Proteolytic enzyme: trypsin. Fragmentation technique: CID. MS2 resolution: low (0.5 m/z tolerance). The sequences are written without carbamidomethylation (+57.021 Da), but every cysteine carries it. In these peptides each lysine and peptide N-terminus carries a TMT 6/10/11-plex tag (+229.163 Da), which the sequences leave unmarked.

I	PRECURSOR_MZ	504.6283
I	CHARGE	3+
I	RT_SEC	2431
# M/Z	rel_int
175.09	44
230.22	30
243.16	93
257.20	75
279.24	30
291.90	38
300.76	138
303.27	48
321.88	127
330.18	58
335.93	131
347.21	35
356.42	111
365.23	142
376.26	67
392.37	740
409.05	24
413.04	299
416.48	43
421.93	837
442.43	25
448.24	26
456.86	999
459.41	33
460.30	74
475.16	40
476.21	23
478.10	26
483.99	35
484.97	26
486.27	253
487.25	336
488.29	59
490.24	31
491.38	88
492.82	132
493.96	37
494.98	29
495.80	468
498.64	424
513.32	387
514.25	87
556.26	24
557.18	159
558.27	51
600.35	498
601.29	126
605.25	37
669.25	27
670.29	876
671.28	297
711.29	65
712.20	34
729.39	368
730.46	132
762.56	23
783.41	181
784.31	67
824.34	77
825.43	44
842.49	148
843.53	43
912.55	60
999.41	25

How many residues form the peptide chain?
It contains 11 residues.

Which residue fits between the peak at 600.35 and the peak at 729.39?
They sit 129.04 apart, and that matches glutamate (E) (residue mass 129.04).

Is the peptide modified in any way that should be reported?
The answer is no.

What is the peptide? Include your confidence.
TEPILESPLQR - 0.99

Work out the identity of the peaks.
456.86: b(6)++, 670.29: b(4), 421.93: y(7)++, 392.37: b(5)++, 600.35: y(5), 498.64: prec-H2O+++, 513.32: y(4), 729.39: y(6), 671.28: b(4) isotope, 783.41: b(5), 557.18: b(3), 842.49: y(7), 365.23: y(6)++, 300.76: y(5)++, 730.46: y(6) isotope, 335.93: b(4)++, 601.29: y(5) isotope, 356.42: y(6)-H2O++, 491.38: b(7)-H2O++, 514.25: y(4) isotope, 257.20: y(4)++, 460.30: b(2), 784.31: b(5) isotope, 912.55: b(6), 558.27: b(3) isotope, 175.09: y(1), 843.53: y(7) isotope

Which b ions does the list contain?
b2, b3, b4, b5 and b6.

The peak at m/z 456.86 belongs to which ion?
m/z 456.86 is labelled b(6)++, which refers to the first 6 residues (TEPILE), charge 2+.

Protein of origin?
TRAF2 and NCK-interacting protein kinase (TNIK, Q9UKE5), residues 714 to 724.

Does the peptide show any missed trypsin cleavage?
Missed sites: 0.